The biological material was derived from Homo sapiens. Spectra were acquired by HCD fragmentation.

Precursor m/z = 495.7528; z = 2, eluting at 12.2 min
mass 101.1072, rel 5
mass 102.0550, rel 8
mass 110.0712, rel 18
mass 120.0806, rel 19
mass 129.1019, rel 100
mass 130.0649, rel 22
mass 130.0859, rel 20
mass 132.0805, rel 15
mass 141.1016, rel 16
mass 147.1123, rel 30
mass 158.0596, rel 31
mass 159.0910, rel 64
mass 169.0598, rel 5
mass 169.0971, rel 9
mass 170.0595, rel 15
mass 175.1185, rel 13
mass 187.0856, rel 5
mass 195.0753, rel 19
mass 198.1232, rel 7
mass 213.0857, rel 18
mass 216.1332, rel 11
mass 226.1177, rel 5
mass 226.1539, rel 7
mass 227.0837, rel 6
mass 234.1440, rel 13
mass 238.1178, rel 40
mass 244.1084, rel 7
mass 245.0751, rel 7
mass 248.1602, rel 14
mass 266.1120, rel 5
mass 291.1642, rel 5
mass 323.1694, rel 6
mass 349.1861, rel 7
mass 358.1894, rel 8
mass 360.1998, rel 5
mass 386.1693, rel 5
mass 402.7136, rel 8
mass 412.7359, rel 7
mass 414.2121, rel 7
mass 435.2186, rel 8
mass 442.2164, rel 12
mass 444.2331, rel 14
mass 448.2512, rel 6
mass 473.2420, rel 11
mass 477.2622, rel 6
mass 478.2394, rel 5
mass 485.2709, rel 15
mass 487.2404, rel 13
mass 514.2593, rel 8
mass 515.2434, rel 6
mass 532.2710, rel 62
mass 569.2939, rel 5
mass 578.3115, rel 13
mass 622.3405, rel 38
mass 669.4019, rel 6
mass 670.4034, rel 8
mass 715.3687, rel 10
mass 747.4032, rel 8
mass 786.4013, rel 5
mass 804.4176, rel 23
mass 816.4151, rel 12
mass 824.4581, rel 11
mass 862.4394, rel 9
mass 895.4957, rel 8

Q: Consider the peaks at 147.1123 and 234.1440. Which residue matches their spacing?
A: Here the gap is 87.0317, a match for serine (S) with its residue mass of 87.0320.

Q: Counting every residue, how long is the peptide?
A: It contains 9 residues.

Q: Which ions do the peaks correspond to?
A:
ion	m/z
y1	147.1123
y2	234.1440
y4	435.2186
y5	532.2710
y7	747.4032
y8	804.4176
y8 2+	402.7136
b2	244.1084
y1-H2O	129.1019
y1-NH3	130.0859
y2-H2O	216.1332
y5-H2O	514.2593
y5-NH3	515.2434
y8-H2O	786.4013
precursor-NH3 2+	487.2404
imm K	101.1072
imm W	159.0910

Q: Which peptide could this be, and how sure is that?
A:
* WGSKPSNSK, confident, 99%